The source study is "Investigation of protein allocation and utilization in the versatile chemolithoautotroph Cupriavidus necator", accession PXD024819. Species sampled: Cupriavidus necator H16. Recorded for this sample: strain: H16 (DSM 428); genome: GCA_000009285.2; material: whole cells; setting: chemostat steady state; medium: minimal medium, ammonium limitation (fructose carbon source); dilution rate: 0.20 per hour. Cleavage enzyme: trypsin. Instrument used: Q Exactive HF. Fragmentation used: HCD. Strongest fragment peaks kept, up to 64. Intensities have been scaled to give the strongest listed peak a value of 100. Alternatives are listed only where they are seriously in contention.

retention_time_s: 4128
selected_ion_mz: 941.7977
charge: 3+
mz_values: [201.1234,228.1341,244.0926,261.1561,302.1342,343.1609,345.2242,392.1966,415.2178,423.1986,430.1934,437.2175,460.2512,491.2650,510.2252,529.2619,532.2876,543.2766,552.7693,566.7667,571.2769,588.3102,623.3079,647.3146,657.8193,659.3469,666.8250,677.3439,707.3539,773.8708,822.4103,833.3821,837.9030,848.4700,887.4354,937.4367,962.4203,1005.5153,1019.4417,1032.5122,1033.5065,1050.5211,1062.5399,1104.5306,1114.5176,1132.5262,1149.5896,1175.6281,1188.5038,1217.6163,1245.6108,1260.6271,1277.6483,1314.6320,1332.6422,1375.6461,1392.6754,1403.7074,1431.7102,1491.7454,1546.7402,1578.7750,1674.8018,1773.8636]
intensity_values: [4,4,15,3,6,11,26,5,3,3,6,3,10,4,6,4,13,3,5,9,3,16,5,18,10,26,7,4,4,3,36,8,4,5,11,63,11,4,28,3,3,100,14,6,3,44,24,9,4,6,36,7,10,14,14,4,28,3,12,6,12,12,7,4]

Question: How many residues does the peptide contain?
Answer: Residues: 25.

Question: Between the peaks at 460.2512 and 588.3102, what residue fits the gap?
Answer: Gap of 128.0590 observed, consistent with residue mass 128.0586 for glutamine (Q).

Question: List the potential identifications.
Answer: DRFLN[+0.9840]GEEGLLSVDQVIDYAQDGLR
Assignment confidence: very high

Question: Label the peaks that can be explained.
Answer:
345.2242,y3
460.2512,y4
588.3102,y5
659.3469,y6
822.4103,y7
937.4367,y8
1050.5211,y9
1149.5896,y10
1277.6483,y11
1392.6754,y12
1491.7454,y13
1578.7750,y14
532.2876,b4
647.3146,b5
833.3821,b7
962.4203,b8
1019.4417,b9
510.2252,b9(2+)
1132.5262,b10
566.7667,b10(2+)
1245.6108,b11
623.3079,b11(2+)
1332.6422,b12
666.8250,b12(2+)
1431.7102,b13
1546.7402,b14
773.8708,b14(2+)
1674.8018,b15
837.9030,b15(2+)
1773.8636,b16
887.4354,b16(2+)
1032.5122,y9-H2O
1260.6271,y11-NH3
1375.6461,y12-NH3
1114.5176,b10-H2O
1314.6320,b12-H2O
657.8193,b12-H2O(2+)
707.3539,b13-H2O(2+)
1104.5306,a10
1217.6163,a11
1403.7074,a13
201.1234,LS internal
228.1341,QV internal
244.0926,DQ internal
302.1342,SVD internal
343.1609,VDQ internal
415.2178,LSVD internal
430.1934,SVDQ internal
1033.5065,y9-H2O M+1

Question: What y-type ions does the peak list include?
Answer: y3, y4, y5, y6, y7, y8, y9, y10, y11, y12, y13 and y14.